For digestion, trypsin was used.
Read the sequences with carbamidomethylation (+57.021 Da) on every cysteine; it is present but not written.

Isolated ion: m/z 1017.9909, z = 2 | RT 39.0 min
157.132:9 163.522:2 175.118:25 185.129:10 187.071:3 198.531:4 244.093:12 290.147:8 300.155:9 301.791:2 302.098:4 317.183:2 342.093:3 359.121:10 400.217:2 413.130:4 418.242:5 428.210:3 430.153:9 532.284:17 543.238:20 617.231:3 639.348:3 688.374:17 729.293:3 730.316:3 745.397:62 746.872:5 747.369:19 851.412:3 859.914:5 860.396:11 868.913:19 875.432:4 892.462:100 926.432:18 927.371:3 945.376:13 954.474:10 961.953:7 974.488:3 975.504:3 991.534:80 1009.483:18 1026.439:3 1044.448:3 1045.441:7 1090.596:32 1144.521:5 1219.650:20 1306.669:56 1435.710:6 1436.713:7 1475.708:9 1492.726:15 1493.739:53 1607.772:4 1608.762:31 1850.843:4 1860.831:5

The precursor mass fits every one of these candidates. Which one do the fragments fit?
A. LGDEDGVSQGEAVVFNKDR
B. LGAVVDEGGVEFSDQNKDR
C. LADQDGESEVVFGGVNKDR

Candidate C. Totals of matched b and y ions: 6 for A, 6 for B and 24 for C.

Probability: 99%
Ion assignments: 175.118 (y1), 290.147 (y2), 418.242 (y3), 532.284 (y4), 688.374 (y6), 745.397 (y7), 892.462 (y8), 991.534 (y9), 1090.596 (y10), 1219.650 (y11), 1306.669 (y12), 1435.710 (y13), 1492.726 (y14), 746.872 (y14^2), 1607.772 (y15), 1850.843 (y17), 185.129 (b2), 300.155 (b3), 428.210 (b4), 543.238 (b5), 729.293 (b7), 945.376 (b9), 1044.448 (b10), 1860.831 (b18), 875.432 (y8-NH3), 974.488 (y9-NH3), 1475.708 (y14-NH3), 859.914 (y16-NH3^2), 927.371 (b9-H2O), 1026.439 (b10-H2O), 157.132 (a2), 400.217 (a4), 1009.483 (precursor-NH3^2), 187.071 (int(AD)), 244.093 (int(DQ)), 302.098 (int(DGE)), 359.121 (int(DQD)), 430.153 (int(ADQD)), 1436.713 (y13 isotope)